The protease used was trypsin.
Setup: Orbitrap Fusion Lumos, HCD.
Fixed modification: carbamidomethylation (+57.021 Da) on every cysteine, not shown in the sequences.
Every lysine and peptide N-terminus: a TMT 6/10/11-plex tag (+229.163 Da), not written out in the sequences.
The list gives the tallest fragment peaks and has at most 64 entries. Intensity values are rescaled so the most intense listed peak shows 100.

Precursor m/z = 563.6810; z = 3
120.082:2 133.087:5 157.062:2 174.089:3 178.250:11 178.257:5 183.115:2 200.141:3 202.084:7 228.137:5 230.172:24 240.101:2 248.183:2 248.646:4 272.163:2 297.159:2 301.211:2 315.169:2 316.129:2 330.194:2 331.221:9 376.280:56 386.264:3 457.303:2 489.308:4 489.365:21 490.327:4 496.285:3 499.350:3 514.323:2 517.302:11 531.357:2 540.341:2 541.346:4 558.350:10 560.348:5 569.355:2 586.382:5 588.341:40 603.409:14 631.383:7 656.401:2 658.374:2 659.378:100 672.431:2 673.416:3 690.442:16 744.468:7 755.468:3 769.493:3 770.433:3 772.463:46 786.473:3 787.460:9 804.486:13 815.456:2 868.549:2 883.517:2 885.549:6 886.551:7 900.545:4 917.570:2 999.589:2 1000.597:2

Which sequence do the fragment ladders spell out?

The precursor at m/z 563.6810, charge 3+, has a neutral mass of 1688.021 Da.

y ladder, starting at 19.018 for water plus a proton, read from the C-terminus:
y1 376.280: +357.262 = K(+229.16)
y2 489.365: +113.085 = L/I
y3 603.409: +114.044 = N
y4 690.442: +87.033 = S
y5 804.486: +114.044 = N
y6 917.570: +113.084 = L/I
Subtracting the last y ion from MH+: 771.46 = a stretch that the mass alone does not identify

b series read N-terminus first; origin at a proton (1.007):
b1 331.221: +330.214 = T with the terminal +229.16
b2 517.302: +186.081 = W
b3 588.341: +71.039 = A
b4 659.378: +71.037 = A
b5 772.463: +113.085 = L/I
b6 885.549: +113.086 = L/I
b7 999.589: +114.040 = N

The sequence assigned to this spectrum is TWAAILNSNIK, and its computed mass is 1688.003 Da. These steps cannot tell L from I.

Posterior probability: 99%
Assignments: NS-CO internal 174.089 | LN-CO internal 200.141 | NS internal 202.084 | LN internal 228.137 | cleaved tag 230.172 | LNS-H2O internal 297.159 | LNS internal 315.169 | NSN internal 316.129 | b(1) 331.221 | y(1) 376.280 | a(2) 489.308 | y(2) 489.365 | b(2) 517.302 | a(3) 560.348 | y(3)-NH3 586.382 | b(3) 588.341 | y(3) 603.409 | a(4) 631.383 | b(4) 659.378 | y(4)-H2O 672.431 | y(4)-NH3 673.416 | y(4) 690.442 | a(5) 744.468 | b(5) 772.463 | y(5)-H2O 786.473 | y(5)-NH3 787.460 | y(5) 804.486 | b(6) 885.549 | b(6) iso1 886.551 | y(6)-NH3 900.545 | y(6) 917.570 | b(7) 999.589 | b(7) iso1 1000.597